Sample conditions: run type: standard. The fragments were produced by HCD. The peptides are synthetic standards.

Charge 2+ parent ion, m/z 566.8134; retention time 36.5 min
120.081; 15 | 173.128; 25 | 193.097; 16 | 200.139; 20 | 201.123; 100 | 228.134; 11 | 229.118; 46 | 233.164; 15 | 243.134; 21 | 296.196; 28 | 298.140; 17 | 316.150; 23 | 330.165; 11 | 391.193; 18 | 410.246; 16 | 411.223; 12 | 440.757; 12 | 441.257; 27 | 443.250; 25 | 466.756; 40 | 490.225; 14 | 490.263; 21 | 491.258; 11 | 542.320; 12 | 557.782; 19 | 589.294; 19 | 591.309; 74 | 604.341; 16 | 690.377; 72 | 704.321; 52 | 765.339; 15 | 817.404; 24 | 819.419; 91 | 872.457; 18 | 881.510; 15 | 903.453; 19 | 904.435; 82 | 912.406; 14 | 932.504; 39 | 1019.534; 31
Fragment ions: 201.123: b2, 819.419: y7, 591.309: y5, 690.377: y6, 229.118: EV internal, 466.756: y8 2+, 932.504: y8, 1019.534: y9, 296.196: b3-H2O, 443.250: b4, 173.128: a2, 316.150: VSE internal, 243.134: IE internal, 490.263: y4, 391.193: y3, 298.140: VSE-H2O internal, 542.320: b5, 330.165: SIE internal
Suggested sequence: LSIEVTVSER, probability 99%
Calculated monoisotopic mass: 1131.6136 Da
Precursor error: -1.2 ppm
Intensity explained: 60%
Backbone bonds with an ion: 7 of 9
Measured neutral mass: 1131.612 Da
Order not shown by the fragments: S8-R10